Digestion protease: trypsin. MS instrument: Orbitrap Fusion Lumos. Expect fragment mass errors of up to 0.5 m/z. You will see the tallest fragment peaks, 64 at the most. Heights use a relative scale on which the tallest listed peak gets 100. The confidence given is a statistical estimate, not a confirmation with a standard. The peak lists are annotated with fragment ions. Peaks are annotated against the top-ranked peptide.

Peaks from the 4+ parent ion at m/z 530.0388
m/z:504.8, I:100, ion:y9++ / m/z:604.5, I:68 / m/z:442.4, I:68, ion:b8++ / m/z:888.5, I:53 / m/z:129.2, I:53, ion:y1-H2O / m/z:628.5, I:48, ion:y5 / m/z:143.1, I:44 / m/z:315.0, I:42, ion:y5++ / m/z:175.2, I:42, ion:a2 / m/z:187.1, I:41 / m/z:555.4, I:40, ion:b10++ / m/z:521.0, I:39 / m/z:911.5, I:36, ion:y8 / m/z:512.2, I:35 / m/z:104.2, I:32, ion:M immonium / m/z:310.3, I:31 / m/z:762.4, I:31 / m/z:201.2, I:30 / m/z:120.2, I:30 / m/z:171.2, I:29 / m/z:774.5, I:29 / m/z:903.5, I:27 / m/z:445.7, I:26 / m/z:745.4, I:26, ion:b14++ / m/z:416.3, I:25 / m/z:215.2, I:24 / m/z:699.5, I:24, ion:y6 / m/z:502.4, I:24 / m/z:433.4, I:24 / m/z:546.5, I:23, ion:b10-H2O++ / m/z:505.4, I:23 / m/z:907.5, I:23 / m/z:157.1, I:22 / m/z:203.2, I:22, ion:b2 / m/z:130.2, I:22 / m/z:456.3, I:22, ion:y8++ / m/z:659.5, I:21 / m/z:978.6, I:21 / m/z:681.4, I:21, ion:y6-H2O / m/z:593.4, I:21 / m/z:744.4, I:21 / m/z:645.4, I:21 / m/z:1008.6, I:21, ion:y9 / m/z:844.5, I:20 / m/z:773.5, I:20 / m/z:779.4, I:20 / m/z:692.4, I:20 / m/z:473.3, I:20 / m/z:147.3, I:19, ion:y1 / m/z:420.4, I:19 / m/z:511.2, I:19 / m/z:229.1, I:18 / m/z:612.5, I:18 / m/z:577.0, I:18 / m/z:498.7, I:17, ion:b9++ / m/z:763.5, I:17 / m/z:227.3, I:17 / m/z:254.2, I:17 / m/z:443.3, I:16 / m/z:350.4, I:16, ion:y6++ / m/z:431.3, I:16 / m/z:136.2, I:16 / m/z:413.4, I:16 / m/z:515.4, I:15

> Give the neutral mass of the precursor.
The expression (m/z − 1.00728) × 4 evaluates to 2116.126 Da.

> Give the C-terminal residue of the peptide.
Lysine (K).

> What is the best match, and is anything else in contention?
* MAQGERPLILPPDAPMRPK (prob. 0.99)

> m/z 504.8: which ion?
m/z 504.8 represents y9++, namely the last 9 residues (PPDAPMRPK), charge 2+.